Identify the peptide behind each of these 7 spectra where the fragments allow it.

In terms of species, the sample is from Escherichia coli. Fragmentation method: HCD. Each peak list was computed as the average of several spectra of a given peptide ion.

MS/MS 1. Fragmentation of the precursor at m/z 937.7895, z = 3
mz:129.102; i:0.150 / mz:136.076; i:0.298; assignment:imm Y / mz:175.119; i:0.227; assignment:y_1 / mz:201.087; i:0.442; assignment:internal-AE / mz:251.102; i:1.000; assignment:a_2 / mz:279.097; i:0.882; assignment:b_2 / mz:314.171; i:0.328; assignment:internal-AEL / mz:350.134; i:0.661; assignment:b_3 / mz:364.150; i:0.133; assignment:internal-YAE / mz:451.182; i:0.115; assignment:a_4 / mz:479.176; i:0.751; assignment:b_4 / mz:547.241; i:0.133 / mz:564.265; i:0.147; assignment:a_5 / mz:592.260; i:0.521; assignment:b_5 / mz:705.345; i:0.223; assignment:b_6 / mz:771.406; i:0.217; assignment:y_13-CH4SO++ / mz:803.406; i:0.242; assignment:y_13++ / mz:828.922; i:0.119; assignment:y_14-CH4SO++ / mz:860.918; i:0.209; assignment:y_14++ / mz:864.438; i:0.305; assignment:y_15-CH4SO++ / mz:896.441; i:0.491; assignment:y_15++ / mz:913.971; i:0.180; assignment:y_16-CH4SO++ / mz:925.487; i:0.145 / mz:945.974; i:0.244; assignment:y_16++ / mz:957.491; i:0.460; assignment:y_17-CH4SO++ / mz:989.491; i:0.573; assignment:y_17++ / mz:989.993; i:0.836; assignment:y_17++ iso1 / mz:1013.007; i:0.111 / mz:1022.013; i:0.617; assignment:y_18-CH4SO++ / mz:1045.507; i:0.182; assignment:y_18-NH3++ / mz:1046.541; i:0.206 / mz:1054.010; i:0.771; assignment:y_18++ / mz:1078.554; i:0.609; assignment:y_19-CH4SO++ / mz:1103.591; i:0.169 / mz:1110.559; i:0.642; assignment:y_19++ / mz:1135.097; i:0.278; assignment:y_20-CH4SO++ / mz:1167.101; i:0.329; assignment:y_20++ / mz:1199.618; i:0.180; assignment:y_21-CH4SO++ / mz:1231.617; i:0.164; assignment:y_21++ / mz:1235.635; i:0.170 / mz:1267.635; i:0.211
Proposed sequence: DYAELLESVADRPDAEM[+15.9949]LQTM[+15.9949]LLR (90%)
Protein: Ribonuclease R (rnr, P21499); Protein positions: 518-541; Order not fixed by the main ion series: D1-Y2, R12-L23

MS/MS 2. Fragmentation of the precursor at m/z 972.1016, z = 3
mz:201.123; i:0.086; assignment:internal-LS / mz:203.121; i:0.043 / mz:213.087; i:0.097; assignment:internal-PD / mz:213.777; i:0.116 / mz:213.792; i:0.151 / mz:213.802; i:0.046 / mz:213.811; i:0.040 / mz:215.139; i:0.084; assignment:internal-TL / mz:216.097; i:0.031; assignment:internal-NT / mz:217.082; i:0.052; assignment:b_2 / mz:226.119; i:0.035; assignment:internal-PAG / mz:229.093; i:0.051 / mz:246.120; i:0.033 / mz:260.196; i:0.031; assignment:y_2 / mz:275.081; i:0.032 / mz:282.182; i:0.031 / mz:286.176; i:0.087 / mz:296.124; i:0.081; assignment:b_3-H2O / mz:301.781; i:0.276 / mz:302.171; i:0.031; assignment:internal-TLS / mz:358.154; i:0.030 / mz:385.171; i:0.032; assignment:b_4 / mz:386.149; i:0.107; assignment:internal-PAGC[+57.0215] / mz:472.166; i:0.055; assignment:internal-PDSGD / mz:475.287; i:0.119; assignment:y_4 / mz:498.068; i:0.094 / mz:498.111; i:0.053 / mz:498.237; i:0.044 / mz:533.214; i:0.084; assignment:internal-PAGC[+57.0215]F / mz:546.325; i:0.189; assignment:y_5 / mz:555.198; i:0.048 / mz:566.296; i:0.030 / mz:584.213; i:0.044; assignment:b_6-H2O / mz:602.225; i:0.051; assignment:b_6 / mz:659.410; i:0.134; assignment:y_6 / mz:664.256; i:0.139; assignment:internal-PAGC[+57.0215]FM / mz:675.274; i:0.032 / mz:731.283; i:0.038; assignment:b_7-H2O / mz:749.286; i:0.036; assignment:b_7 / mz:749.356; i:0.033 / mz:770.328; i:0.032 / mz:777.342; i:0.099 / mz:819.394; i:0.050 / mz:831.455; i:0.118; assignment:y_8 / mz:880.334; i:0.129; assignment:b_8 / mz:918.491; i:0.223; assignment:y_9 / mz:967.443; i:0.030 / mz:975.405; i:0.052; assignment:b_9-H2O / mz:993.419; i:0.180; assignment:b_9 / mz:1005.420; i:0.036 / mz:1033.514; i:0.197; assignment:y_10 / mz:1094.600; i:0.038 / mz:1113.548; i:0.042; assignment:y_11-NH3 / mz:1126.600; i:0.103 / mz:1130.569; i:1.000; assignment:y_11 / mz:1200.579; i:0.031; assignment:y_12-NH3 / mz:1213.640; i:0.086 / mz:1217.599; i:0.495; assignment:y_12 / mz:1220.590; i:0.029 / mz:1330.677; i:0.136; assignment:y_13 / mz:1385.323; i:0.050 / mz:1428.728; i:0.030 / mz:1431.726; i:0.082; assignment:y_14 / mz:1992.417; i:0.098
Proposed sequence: DTPAGC[+57.0215]FMINN[+0.9840]C[+57.0215]TTLSPDSGDIANTLK (60%); or DTPAGC[+57.0215]FMIN[+0.9840]NC[+57.0215]TTLSPDSGDIANTLK (35%)
The fragments leave the site open.
Protein: HTH-type transcriptional repressor ComR (comR, P75952); Protein positions: 112-138

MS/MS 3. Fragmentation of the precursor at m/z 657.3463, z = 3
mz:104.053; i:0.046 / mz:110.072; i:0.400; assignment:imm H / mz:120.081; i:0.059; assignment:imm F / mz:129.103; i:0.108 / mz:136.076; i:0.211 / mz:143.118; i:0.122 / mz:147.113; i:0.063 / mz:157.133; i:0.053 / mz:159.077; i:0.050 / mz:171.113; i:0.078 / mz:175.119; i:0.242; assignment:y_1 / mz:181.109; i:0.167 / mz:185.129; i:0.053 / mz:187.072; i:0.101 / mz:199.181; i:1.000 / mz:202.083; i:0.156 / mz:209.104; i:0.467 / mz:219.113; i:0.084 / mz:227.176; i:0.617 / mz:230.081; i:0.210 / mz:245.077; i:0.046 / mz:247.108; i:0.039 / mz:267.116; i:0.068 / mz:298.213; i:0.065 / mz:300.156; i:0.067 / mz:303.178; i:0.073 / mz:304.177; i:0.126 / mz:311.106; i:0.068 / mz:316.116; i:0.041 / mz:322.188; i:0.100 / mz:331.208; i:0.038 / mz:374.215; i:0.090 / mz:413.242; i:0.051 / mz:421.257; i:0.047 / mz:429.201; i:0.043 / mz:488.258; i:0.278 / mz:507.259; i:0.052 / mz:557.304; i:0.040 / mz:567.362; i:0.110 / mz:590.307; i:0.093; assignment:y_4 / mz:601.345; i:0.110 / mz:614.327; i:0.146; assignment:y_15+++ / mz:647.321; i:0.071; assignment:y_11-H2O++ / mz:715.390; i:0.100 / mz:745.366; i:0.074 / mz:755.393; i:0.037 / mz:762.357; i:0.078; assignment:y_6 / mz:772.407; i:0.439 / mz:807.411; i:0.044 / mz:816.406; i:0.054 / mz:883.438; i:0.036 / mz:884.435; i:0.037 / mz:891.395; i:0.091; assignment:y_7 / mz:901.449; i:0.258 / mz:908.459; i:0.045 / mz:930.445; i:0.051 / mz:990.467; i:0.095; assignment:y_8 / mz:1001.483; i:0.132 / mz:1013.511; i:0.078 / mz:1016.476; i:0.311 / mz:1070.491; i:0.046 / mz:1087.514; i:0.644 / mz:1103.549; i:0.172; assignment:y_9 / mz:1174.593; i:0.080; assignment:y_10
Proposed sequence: ELFIRHALVEGDWQTR (90%)
Protein: ATP-dependent RNA helicase HrpA (hrpA, P43329); Protein positions: 747-762; Order not fixed by the main ion series: L2-H6, G11-D12, W13-T15

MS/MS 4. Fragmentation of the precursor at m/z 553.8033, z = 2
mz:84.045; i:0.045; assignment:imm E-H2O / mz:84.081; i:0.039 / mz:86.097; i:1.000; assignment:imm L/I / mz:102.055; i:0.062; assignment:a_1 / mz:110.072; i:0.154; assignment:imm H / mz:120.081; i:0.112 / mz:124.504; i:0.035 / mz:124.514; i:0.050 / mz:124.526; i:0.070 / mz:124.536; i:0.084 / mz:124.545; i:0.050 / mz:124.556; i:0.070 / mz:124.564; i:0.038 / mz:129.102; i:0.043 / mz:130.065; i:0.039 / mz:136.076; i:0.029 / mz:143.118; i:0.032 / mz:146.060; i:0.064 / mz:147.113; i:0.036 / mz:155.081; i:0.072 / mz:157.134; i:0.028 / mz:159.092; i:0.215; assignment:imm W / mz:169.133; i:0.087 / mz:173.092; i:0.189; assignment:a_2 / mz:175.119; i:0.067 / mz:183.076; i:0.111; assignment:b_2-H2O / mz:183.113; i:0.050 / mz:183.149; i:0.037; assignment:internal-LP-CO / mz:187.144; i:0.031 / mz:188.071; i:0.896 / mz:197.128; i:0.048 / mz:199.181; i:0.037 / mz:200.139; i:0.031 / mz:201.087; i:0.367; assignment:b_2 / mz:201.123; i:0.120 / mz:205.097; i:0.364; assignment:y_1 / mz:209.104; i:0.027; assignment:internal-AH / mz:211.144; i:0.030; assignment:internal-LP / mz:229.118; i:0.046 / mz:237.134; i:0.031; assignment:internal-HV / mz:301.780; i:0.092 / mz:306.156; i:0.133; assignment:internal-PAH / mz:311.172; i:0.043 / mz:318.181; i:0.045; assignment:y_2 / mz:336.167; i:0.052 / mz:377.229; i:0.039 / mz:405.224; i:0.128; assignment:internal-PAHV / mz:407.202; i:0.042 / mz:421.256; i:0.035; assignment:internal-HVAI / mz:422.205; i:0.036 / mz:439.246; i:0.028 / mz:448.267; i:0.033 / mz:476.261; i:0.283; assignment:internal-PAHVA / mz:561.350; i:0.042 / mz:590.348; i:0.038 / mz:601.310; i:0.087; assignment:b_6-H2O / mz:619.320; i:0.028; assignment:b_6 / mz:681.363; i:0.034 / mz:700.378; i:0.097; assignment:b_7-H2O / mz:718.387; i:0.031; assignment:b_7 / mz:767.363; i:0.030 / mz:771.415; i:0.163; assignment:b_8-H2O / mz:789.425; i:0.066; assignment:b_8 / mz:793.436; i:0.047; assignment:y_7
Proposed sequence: EALPAHVAIW (99%)
Protein: Tryptophan biosynthesis protein TrpCF (trpC, P00909); Protein positions: 348-357; Order not fixed by the main ion series: E1-A2, P4-H6

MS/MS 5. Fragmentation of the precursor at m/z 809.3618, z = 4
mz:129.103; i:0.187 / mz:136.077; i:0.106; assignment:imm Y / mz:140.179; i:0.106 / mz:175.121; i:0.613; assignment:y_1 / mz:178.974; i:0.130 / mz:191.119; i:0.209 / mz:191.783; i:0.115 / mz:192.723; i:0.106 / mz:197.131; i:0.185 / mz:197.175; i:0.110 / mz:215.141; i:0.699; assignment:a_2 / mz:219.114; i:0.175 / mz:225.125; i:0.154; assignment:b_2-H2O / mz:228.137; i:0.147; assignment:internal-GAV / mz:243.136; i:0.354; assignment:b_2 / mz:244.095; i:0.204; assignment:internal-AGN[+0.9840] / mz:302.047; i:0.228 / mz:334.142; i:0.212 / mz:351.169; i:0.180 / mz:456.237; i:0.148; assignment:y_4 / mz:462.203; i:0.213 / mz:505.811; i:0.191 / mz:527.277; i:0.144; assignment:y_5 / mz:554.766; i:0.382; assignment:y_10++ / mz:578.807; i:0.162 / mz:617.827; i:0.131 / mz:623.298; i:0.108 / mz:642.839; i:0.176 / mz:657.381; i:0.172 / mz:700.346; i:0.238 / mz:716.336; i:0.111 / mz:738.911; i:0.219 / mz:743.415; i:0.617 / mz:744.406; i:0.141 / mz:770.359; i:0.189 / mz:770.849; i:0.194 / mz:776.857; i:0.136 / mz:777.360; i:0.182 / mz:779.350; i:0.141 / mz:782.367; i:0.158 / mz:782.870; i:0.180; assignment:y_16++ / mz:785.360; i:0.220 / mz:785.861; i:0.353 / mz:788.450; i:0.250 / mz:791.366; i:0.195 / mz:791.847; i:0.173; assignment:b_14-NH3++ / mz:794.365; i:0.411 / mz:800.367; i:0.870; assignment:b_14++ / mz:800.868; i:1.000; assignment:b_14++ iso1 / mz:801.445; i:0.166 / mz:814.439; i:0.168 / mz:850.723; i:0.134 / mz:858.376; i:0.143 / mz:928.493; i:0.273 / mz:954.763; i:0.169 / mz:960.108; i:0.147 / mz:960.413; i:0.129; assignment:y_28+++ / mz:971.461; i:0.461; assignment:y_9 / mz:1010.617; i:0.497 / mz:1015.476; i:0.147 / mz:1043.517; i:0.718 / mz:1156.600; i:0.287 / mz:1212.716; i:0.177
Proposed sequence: EILNTDSMHYHGSNAGN[+0.9840]GGAVHSDEIASHGR (60%); or EILN[+0.9840]TDSMHYHGSNAGNGGAVHSDEIASHGR (20%); or EILNTDSMHYHGSN[+0.9840]AGNGGAVHSDEIASHGR (10%)
The fragments leave the site open.

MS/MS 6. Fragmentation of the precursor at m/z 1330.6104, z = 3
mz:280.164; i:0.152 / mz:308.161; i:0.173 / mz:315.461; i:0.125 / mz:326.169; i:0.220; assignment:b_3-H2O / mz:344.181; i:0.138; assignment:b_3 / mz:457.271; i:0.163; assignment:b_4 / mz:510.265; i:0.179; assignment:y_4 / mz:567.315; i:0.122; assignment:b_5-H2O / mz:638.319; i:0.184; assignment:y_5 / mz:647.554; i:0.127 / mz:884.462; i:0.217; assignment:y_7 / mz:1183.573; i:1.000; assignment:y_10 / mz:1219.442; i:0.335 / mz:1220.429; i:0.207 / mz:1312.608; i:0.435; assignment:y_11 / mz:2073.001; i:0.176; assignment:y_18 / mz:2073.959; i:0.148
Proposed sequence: ELTIQPGC[+57.0215]SSGQAC[+57.0215]EN[+0.9840]ALPVTYSNVEPSDFVQTFSR (40%); or ELTIQPGC[+57.0215]SSGQAC[+57.0215]ENALPVTYSN[+0.9840]VEPSDFVQTFSR (20%)
The fragments leave the site open.

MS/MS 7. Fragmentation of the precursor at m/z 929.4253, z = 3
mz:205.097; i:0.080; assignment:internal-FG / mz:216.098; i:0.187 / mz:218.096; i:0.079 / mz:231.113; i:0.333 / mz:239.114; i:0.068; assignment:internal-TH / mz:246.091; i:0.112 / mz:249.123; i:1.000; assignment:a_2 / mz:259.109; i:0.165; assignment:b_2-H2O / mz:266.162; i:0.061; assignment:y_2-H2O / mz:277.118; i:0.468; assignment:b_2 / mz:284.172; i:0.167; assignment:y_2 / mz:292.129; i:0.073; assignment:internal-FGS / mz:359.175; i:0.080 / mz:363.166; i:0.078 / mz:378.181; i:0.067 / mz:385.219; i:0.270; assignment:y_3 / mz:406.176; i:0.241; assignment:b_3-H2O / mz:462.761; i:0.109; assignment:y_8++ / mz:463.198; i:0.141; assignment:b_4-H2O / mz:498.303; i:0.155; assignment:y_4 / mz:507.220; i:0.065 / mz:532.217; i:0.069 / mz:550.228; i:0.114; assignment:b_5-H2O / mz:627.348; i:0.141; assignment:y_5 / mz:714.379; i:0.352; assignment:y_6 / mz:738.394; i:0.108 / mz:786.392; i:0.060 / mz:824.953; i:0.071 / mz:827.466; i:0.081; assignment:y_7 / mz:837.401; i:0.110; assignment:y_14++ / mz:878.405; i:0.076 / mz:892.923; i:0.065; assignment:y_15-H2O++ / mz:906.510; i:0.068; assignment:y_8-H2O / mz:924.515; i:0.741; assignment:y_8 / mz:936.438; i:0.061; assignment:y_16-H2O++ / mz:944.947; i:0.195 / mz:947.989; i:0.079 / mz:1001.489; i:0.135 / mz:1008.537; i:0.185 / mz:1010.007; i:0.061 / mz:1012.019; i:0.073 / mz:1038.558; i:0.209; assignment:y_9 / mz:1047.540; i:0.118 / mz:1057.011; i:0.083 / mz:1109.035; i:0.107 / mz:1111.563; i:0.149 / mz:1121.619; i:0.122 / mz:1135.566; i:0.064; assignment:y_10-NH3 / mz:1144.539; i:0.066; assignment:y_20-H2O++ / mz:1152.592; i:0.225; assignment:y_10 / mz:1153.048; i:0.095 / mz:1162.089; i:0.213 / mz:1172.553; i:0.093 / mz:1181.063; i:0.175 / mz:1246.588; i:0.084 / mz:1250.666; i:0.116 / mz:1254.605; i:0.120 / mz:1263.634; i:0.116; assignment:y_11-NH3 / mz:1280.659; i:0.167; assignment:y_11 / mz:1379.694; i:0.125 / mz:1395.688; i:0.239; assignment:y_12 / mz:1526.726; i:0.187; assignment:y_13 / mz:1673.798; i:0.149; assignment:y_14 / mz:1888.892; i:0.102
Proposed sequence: EFFGSSQ[+0.9840]LSQ[+0.9840]FMDQNNPLSEITHK (99%)
Protein: DNA-directed RNA polymerase subunit beta (rpoB, P0A8V2); Protein positions: 504-527; Order not fixed by the main ion series: E1-F2, F3-Q10, H23-K24